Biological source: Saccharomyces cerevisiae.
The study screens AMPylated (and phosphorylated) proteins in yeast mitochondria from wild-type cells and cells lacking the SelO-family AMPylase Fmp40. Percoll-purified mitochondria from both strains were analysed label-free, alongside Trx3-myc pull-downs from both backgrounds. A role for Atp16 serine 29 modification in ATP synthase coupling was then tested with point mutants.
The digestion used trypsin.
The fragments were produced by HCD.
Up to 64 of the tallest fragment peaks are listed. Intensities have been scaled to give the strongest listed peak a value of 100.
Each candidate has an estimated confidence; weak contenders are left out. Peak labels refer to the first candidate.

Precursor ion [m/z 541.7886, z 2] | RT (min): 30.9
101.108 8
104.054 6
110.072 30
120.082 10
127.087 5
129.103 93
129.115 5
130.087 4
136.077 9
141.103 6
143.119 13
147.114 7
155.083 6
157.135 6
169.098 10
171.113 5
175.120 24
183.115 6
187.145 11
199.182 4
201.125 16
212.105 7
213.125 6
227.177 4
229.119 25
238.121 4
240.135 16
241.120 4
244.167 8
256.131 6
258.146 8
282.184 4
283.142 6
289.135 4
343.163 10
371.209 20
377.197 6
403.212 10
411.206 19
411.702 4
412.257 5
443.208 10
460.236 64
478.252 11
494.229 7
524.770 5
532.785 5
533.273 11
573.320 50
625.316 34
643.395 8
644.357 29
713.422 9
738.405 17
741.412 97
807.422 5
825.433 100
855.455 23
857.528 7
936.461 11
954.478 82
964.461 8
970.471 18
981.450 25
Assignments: 175.12 y1 +R; 377.20 y3 +AM; 478.25 y4 +T; 625.32 y5 +F; 738.41 y6 +L; 825.43 y7 +S; 954.48 y8 +E; 258.15 b2 +KE; 289.14 y2-NH3; 460.24 y4-H2O; 807.42 y7-H2O; 936.46 y8-H2O; 240.14 b2-H2O; 241.12 b2-NH3; 101.11 a1; 532.79 p-H2O++; 533.27 p-NH3++; 104.05 immonium M; 120.08 immonium F; 129.12 immonium R
Matches: {"KESLFTAMR": "firm, 99%"}
Molecular formula: C47H79N13O14S
Error: +3.4 ppm
Explained intensity: 39%
Bond coverage: 7 of 8
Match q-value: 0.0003
Residues the ladder does not order: A7-M8
Further peaks fit a co-eluting peptide: LDNPAIGPMR (2+, m/z 542.29): 229.12 b2; 343.16 b3; 403.21 y3; 573.32 y5; 644.36 y6; 741.41 y7; 855.46 y8